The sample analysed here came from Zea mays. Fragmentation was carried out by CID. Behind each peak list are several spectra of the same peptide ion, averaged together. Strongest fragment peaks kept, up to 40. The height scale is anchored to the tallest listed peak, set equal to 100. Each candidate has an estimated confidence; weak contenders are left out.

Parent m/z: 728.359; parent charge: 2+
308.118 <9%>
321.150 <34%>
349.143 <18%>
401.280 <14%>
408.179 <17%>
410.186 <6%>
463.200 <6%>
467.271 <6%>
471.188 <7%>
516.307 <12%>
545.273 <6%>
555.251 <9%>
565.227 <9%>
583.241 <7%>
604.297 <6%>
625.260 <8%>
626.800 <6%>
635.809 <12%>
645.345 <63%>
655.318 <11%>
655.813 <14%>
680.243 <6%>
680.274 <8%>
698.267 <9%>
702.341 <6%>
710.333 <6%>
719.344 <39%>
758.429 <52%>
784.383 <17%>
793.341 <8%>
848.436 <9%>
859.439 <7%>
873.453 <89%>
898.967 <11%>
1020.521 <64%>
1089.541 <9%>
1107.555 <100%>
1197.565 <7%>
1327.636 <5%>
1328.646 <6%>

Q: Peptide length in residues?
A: The peptide is 13 residues long.

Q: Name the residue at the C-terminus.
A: It is arginine (R).

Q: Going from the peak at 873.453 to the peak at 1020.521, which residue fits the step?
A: The gap amounts to 147.068; the matching residue is phenylalanine (F) at residue mass 147.068.

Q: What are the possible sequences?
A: GAGYSFDLEDLLR
Confidence: 0.99

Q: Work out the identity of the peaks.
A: y9 1107.555, y7 873.453, y8 1020.521, y5 645.345, y6 758.429, precursor-H2O^2+ 719.344, a4 321.150, b4 349.143, y11-NH3^2+ 655.813, y3 401.280, y10^2+ 635.809, y4 516.307, y11-H2O^2+ 655.318, int. GYS 308.118, b7 698.267, a6 555.251, b6-H2O 565.227, y9-H2O 1089.541, b8-H2O 793.341, b6 583.241, y10-H2O^2+ 626.800, y11 isotope 1328.646, y9-H2O^2+ 545.273, y11 1327.636